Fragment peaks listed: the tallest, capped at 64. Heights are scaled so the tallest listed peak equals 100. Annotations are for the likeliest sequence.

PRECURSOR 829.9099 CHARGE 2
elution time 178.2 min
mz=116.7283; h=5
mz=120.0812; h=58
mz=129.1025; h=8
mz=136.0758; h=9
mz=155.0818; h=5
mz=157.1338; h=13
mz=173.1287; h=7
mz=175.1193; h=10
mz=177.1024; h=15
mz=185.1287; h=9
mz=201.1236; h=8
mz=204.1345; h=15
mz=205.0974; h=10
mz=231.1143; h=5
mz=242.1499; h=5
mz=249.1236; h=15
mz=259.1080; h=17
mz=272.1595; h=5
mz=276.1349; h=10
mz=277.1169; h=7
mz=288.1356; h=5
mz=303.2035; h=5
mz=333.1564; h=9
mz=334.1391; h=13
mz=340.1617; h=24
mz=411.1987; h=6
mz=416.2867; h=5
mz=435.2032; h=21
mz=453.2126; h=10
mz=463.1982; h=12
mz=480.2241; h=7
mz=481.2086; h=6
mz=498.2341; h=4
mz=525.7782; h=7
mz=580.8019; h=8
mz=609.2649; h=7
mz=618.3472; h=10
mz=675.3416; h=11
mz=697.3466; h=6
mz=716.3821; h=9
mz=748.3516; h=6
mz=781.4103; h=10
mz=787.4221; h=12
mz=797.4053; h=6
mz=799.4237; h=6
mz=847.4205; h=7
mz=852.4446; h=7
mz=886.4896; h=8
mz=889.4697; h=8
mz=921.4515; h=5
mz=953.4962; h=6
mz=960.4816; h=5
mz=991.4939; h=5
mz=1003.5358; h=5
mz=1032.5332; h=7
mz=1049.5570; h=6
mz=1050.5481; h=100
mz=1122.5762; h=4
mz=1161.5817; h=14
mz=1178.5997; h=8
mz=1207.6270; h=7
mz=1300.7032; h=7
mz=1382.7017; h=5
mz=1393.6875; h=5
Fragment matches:
y10 1050.55
imm. F 120.08
b2-H2O 259.11
int. FG-CO 177.10
y2 204.13
a2 249.12
y11-NH3 1161.58
b3 334.14
b4-H2O 463.20
y7 781.41
int. FQ 276.13
y6 618.35
int. FG 205.10
a4 453.21
int. GFQ 333.16
imm. Y 136.08
y1-H2O 129.10
y11 1178.60
y11-H2O++ 580.80
y10++ 525.78
b2 277.12
y8 852.44
int. FGFQ 480.22
b5 609.26
y10-H2O 1032.53
b4 481.21
y9 953.50
y3 303.20
y4 416.29
y13 1382.70
Ranked matches:
- EFGFQPTAYSDLVGK (firm, 99%)
Precursor error: +3.9 ppm; Bond coverage: 11 of 14; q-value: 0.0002

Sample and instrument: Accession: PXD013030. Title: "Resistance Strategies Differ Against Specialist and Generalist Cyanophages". Sample details: organism: Synechococcus; treatment: cyanophage infection. The sample was digested using trypsin. Mass spectrometer Q Exactive, fragmentation HCD.